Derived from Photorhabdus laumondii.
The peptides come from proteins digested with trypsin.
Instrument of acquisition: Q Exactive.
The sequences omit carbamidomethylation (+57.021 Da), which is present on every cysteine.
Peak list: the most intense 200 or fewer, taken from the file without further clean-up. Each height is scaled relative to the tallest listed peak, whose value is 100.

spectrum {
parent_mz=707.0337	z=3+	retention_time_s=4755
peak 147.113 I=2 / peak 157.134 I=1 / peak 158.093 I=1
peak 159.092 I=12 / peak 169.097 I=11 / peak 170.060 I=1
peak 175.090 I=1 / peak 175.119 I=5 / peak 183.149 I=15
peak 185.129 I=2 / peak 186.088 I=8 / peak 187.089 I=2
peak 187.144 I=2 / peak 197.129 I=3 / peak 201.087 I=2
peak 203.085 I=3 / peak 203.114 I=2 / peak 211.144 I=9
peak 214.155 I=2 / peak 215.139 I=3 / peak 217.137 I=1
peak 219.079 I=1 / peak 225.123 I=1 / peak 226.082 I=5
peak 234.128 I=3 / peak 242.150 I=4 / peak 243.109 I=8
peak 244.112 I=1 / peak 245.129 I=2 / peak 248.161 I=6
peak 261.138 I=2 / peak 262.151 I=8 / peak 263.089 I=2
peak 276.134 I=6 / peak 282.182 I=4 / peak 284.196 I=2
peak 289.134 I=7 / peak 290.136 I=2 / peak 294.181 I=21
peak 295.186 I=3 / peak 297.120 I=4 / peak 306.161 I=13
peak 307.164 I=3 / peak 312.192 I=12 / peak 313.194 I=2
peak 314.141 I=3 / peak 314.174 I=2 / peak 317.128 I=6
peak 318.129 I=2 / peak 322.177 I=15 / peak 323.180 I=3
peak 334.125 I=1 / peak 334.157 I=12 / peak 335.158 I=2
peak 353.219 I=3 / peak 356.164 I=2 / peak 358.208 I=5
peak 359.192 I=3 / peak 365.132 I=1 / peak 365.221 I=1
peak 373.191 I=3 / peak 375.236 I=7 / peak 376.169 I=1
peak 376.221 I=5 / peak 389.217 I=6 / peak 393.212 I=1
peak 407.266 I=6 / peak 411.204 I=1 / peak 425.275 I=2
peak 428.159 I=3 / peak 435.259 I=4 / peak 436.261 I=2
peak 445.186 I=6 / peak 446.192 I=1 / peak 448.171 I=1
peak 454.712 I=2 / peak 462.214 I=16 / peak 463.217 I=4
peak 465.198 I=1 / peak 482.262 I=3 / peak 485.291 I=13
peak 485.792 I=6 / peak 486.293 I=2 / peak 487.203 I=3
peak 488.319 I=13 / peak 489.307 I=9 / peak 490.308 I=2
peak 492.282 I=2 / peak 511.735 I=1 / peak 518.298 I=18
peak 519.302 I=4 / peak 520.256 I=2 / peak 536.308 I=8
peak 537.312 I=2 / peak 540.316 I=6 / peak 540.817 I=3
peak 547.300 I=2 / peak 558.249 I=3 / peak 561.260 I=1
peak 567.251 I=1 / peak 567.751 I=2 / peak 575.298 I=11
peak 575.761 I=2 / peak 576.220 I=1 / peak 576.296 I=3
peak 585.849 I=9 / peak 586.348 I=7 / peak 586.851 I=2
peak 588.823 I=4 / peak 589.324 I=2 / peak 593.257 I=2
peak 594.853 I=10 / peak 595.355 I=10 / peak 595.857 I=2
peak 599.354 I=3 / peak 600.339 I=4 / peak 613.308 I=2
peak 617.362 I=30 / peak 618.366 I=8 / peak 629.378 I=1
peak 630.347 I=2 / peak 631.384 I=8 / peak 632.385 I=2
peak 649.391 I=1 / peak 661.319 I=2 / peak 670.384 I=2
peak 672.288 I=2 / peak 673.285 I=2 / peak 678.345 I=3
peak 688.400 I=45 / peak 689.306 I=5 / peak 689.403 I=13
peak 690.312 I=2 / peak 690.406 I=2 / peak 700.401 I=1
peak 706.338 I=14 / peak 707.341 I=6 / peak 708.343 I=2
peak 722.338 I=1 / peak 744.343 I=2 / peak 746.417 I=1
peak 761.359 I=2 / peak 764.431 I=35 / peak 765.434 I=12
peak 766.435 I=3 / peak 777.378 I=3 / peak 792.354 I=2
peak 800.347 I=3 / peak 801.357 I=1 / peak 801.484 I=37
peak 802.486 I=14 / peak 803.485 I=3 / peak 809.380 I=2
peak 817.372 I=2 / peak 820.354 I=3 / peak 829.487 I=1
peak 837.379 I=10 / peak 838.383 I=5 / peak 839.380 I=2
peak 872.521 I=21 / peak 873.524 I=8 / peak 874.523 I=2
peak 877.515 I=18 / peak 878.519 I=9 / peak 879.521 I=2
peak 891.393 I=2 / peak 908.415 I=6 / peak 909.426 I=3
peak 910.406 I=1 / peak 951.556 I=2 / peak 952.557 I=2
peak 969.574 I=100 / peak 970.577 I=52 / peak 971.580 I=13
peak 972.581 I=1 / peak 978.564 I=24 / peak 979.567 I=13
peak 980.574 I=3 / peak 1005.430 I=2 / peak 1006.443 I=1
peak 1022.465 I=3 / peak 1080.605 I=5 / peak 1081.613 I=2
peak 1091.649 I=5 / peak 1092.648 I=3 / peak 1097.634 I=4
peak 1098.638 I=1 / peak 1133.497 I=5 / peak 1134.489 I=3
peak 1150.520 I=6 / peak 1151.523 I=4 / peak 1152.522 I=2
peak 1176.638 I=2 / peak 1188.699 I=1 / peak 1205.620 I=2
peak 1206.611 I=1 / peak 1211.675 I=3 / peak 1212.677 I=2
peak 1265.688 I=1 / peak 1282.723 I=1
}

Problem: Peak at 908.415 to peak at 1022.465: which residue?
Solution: For a gap of 114.050, the match is asparagine (N), with residue mass 114.043.

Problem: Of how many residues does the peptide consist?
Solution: Length: 18 residues.

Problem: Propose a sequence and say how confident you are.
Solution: WFQLMMANQPALAELLSR - 99%

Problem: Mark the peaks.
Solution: 969.574 y9, 970.577 y9 iso1, 688.400 y6, 801.484 y7, 617.362 y5, 872.521 y8, 462.214 b3, 802.486 y7 iso1, 971.580 y9 iso2, 488.319 y4, 306.161 a2, 485.291 y9(2+), 689.403 y6 iso1, 334.157 b2, 159.092 immonium W, 169.097 int PA, 575.298 b4, 837.379 b6, 595.355 int PALAEL, 262.151 y2, 243.109 int NQ, 873.524 y8 iso1, 186.088 int AN, 618.366 y5 iso1, 375.236 y3, 908.415 b7, 485.792 y9(2+) iso1, 445.186 b3-NH3, 276.134 int FQ, 540.316 y10-H2O(2+), 317.128 int MAN, 389.217 int FQL, 1150.520 b9, 175.119 y1, 1080.605 y10-NH3, 358.208 y3-NH3, 1133.497 b9-NH3, 838.383 b6 iso1, 689.306 b5-NH3, 282.182 int PAL, 242.150 int QL, 463.217 b3 iso1, 1097.634 y10, 1151.523 b9 iso1, 600.339 y5-NH3, 820.354 b6-NH3, 599.354 y5-H2O, 314.141 int ANQ, 373.191 int QLM, 540.817 y10-H2O(2+) iso1, 803.485 y7 iso2, 203.085 int MA, 353.219 int PALA, 1211.675 y11, 482.262 int PALAE, 1134.489 b9-NH3 iso1, 1022.465 b8, 307.164 a2 iso1, 909.426 b7 iso1, 576.296 b4 iso1, 1005.430 b8-NH3, 245.129 int LM, 1212.677 y11 iso1, 809.380 a6, 690.406 y6 iso2, 891.393 b7-NH3, 1081.613 y10-NH3 iso1, 547.300 a4, 520.256 int FQLM, 263.089 int MM, 335.158 b2 iso1, 690.312 b5-NH3 iso1, 874.523 y8 iso2, 951.556 y9-H2O, 952.557 y9-H2O iso1, 185.129 int AL, 187.089 int AN iso1, 1152.522 b9 iso2, 670.384 y6-H2O, 486.293 y9(2+) iso2, 214.155 int QL-CO, 318.129 int MAN iso1, 314.174 int LAE, 839.380 b6 iso2, 201.087 int AE, 411.204 int ANQP, 244.112 int NQ iso1, 1282.723 y12, 446.192 b3-NH3 iso1, 1265.688 y12-NH3, 972.581 y9 iso3, 376.169 int LMM, 1006.443 b8-NH3 iso1, 448.171 int MMAN, 158.093 y1-NH3, 157.134 int AL-CO, 334.125 int MMA, 175.090 int MA-CO, 217.137 int LM-CO, 1098.638 y10 iso1

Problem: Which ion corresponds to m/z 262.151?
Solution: The ion y2 gives the peak at m/z 262.151; it corresponds to the last 2 residues (SR), charge 1+.

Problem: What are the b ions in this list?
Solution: b2, b3, b4, b6, b7, b8 and b9.